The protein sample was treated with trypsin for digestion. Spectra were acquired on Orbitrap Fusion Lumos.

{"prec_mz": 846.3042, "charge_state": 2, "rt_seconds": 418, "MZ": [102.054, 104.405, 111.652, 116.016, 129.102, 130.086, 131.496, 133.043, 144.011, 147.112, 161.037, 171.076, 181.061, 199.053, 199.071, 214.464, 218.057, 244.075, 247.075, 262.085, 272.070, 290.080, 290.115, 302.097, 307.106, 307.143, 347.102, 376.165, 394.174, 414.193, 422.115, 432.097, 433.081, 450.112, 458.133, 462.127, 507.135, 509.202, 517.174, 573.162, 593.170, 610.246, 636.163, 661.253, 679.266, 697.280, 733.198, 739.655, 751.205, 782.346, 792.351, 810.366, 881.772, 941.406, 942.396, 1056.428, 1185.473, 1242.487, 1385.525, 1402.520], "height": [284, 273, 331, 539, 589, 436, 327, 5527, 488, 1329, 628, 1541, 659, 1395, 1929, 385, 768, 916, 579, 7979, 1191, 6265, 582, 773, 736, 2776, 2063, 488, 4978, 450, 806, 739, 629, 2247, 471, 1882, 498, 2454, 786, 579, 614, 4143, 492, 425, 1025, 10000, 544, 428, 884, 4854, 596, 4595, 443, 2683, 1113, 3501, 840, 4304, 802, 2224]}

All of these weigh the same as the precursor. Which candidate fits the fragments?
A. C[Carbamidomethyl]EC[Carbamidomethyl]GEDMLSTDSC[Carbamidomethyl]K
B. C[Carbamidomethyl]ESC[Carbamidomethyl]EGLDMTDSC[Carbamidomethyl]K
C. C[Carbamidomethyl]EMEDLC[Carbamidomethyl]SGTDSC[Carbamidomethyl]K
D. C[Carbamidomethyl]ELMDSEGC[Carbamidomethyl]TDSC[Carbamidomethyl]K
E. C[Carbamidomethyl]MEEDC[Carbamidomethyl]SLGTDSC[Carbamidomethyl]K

A
Number of matched b and y ions: 17 for A, 7 for B, 7 for C, 7 for D and 5 for E.

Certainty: firm, 99%
Matched peaks: [(147.112, "y1"), (307.143, "y2"), (394.174, "y3"), (509.202, "y4"), (610.246, "y5"), (697.280, "y6"), (810.366, "y7"), (941.406, "y8"), (1056.428, "y9"), (1185.473, "y10"), (1242.487, "y11"), (1402.520, "y12"), (290.080, "b2"), (450.112, "b3"), (507.135, "b4"), (636.163, "b5"), (751.205, "b6"), (129.102, "y1-H2O"), (130.086, "y1-NH3"), (290.115, "y2-NH3"), (376.165, "y3-H2O"), (679.266, "y6-H2O"), (792.351, "y7-H2O"), (272.070, "b2-H2O"), (432.097, "b3-H2O"), (733.198, "b6-H2O"), (133.043, "a1"), (262.085, "a2"), (422.115, "a3"), (218.057, "internal C[Carbamidomethyl]G"), (247.075, "internal DM"), (302.097, "internal GED"), (347.102, "internal EC[Carbamidomethyl]G"), (462.127, "internal C[Carbamidomethyl]GED"), (102.054, "imm. E")]